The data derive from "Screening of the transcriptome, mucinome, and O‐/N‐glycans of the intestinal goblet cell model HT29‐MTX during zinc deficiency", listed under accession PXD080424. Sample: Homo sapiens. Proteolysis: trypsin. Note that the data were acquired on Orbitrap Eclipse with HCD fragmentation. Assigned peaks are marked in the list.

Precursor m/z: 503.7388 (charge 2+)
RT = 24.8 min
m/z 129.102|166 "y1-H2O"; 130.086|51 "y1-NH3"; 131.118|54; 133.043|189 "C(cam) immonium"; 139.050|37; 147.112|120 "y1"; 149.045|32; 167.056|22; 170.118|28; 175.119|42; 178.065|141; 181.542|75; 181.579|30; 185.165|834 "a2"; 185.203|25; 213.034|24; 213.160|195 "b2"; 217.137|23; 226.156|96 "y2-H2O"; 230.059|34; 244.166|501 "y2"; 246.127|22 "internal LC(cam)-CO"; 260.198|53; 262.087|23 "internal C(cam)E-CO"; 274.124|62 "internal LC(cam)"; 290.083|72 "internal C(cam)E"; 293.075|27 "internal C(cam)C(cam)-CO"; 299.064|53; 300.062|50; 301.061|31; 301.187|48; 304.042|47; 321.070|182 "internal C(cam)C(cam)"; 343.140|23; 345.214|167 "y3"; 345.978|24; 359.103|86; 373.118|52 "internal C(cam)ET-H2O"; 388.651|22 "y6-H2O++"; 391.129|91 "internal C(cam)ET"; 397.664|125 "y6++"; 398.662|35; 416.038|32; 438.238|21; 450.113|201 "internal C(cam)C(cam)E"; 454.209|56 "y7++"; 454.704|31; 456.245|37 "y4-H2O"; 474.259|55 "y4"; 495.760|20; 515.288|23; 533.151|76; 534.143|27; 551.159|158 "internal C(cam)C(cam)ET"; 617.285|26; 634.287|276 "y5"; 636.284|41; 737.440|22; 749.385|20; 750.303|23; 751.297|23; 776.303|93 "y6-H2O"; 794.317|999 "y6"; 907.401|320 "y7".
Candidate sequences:
  VLC(cam)C(cam)ETPK | near certain, 99%
Modifications: carbamidomethylation on C3 and carbamidomethylation on C4
Precursor mass error: +0.7 ppm
Matched intensity: 79%
Bonds covered: 7 of 7
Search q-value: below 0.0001
Source protein: Mucin-5AC (MUC5AC, P98088)
Taxon: Homo sapiens